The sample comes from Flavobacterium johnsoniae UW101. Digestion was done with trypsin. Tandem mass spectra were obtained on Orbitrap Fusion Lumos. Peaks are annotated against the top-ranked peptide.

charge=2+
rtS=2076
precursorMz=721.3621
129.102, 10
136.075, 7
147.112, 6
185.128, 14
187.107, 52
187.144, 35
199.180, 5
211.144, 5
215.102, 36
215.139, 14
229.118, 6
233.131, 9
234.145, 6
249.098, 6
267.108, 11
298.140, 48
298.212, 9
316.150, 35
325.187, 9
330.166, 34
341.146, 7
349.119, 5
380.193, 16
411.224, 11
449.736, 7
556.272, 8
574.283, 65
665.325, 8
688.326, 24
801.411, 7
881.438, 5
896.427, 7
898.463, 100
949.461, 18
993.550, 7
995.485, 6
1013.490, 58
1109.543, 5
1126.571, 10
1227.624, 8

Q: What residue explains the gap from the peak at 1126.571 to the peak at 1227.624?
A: The separation is 101.053, consistent with threonine (T) at residue mass 101.048.

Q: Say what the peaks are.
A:
mz,ion
147.112,y1 +K
234.145,y2 +S
574.283,y5 +PNE
688.326,y6 +N
801.411,y7 +L
898.463,y8 +P
449.736,y8(2+)
1013.490,y9 +D
1126.571,y10 +I
1227.624,y11 +T
215.102,b2 +DV
316.150,b3 +T
129.102,y1-18
556.272,y5-18
881.438,y8-17
995.485,y9-18
1109.543,y10-17
298.140,b3-18
411.224,b4-18
187.107,a2
187.144,TI-28 internal
211.144,PL internal
215.139,TI internal
229.118,ID internal
325.187,PLN internal
330.166,TID internal
341.146,PNE internal
665.325,PLNPNE internal

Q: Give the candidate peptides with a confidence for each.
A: {"DVTIDPLNPNESK": "almost certain, 99%"}

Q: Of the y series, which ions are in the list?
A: y1, y2, y5, y6, y7, y8, y9, y10 and y11.

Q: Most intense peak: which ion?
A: m/z 898.463 represents y8, namely the last 8 residues (PLNPNESK), charge 1+.

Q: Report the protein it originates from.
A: CARDB domain-containing protein (Fjoh_0549, A5FMI0), residues 271 to 283.

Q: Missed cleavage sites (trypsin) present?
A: No missed sites.